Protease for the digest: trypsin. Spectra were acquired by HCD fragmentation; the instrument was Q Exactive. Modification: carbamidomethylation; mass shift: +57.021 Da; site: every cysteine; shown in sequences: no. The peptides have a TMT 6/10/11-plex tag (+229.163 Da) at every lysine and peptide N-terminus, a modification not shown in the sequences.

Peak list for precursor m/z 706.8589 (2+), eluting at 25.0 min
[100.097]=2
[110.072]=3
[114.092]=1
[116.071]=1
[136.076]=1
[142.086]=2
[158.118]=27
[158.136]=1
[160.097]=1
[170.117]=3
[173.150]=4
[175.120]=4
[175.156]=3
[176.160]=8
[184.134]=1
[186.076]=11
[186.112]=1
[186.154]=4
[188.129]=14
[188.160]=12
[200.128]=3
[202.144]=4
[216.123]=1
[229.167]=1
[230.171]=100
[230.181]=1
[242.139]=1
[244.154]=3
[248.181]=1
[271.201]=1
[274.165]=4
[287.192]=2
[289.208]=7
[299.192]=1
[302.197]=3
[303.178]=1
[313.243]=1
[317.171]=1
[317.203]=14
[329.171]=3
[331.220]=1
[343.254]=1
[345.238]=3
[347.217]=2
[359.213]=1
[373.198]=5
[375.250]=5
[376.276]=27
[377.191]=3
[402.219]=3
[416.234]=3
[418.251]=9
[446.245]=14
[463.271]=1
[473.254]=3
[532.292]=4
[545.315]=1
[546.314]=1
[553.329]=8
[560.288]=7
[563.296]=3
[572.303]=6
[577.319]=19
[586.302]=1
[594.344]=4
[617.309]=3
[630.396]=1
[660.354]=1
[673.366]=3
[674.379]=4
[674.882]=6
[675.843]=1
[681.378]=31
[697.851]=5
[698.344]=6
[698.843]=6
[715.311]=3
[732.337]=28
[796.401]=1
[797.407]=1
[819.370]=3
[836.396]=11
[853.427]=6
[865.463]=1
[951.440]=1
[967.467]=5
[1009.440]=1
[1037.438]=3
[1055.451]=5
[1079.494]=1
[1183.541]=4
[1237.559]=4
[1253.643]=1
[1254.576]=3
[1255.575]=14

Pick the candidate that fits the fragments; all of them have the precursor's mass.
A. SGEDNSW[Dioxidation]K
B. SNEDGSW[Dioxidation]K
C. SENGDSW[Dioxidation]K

Pick C, SENGDSW[Dioxidation]K. Compare the matched b and y ions: 7 for A, 9 for B and 13 for C.

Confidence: probable
Annotated peaks: 230.171 whole tag | 289.208 a1 | 317.203 b1 | 376.276 y1 | 418.251 a2 | 446.245 b2 | 532.292 a3 | 560.288 b3 | 577.319 y2-NH3 | 594.344 y2 | 617.309 b4 | 681.378 y3 | 697.851 precursor-H2O(2+) | 698.344 precursor-NH3(2+) | 698.843 precursor-NH3(2+) iso1 | 715.311 b5-NH3 | 732.337 b5 | 796.401 y4 | 819.370 b6 | 836.396 y5-NH3 | 853.427 y5 | 967.467 y6 | 1009.440 a7 | 1037.438 b7 | 1079.494 y7-NH3